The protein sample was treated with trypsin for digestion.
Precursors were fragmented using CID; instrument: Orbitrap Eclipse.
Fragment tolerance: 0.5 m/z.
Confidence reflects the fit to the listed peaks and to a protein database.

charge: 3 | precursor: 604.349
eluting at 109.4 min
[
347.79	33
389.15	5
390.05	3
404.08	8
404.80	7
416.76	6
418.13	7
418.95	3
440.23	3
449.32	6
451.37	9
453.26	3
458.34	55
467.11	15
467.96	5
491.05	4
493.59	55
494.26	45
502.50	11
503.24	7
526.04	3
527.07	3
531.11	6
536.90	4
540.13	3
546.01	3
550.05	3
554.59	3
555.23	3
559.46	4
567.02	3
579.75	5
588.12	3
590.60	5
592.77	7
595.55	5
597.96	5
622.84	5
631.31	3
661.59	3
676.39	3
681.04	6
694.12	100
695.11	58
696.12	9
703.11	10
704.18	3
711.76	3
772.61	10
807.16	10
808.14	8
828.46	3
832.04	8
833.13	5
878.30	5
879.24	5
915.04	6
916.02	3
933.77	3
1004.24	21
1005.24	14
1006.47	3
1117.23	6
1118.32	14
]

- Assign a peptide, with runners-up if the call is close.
  - [TMTpro]-IIGDETALPAHTLR (near certain)

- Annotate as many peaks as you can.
  y(6)++ (347.79) | y(7)++ (404.08) | b(1) (418.13) | b(6)++ (467.11) | b(7)-H2O++ (493.59) | b(7)++ (502.50) | y(4) (526.04) | b(2) (531.11) | y(10)++ (554.59) | b(3) (588.12) | y(6) (694.12) | y(6) isotope (695.11) | b(4) (703.11) | b(4) isotope (704.18) | b(11)++ (711.76) | y(7) (807.16) | y(8) (878.30) | b(7) (1004.24) | b(7) isotope (1005.24)

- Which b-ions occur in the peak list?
  b1, b2, b3, b4, b6, b7 and b11.

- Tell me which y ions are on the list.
  y4, y6, y7, y8 and y10.

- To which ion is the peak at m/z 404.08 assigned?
  The signal at m/z 404.08 is annotated y(7)++: the last 7 residues (LPAHTLR), charge 2+.

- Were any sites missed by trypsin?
  No, none.